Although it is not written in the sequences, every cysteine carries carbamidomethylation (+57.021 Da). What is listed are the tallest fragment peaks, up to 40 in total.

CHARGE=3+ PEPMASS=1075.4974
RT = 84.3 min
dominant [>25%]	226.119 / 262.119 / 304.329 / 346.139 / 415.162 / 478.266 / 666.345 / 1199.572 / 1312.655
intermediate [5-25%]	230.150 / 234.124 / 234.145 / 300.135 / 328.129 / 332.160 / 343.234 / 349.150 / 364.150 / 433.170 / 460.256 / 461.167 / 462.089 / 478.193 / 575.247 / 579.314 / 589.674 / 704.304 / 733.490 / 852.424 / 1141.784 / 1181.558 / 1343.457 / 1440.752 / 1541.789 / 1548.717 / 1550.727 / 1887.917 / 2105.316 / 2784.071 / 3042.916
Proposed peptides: {"ESFNPQGGTTGFDESETKLPSYWSTPFSK": 0.90}
Calculated monoisotopic mass: 3223.4622 Da; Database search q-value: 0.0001; Order taken from the database: E1-F3, Q6-E16, P20-Y22, P26-F27, S28-K29
Peak assignments:
226.119,internal PQ
230.150,internal TK
234.124,internal FN-28
234.145,y2
262.119,internal FN
332.160,internal PFS
343.234,internal TKL
346.139,b3-18
349.150,internal SFN
364.150,b3
460.256,y4-18
461.167,b4-17
478.193,b4
478.266,y4
575.247,b5
579.314,y5
666.345,y6
852.424,y7
1181.558,y10-18
1199.572,y10
1312.655,y11
1440.752,y12
1541.789,y13

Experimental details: The proteins underwent trypsin digestion. MS used: Q Exactive.